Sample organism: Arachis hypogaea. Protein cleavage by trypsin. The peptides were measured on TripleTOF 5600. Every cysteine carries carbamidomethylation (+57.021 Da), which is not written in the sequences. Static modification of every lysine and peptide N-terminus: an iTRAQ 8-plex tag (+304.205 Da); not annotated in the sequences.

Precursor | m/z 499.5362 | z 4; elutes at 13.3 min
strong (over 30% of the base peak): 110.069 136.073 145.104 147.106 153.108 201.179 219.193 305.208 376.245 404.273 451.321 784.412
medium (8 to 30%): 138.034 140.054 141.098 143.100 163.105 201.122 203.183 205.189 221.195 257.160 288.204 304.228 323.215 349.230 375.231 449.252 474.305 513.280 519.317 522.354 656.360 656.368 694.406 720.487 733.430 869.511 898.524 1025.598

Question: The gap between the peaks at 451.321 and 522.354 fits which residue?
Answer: gap=71.033; residue=alanine (A); residue mass=71.037

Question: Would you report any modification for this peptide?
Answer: No modification to report.

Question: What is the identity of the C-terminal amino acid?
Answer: It is lysine (K).

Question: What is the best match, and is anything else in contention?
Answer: VHDQIQLYGDAK
Chance of being right: 99%
Alternative assignments: none in contention

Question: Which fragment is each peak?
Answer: 451.321 (y1 +K) | 522.354 (y2 +A) | 694.406 (y4 +GD) | 404.273 (b1 +V) | 656.368 (b3 +HD) | 784.412 (b4 +Q) | 449.252 (b5++ +I) | 513.280 (b6++ +Q) | 110.069 (immonium H) | 136.073 (immonium Y) | 305.208 (cleaved tag)

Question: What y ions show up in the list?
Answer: y1, y2 and y4.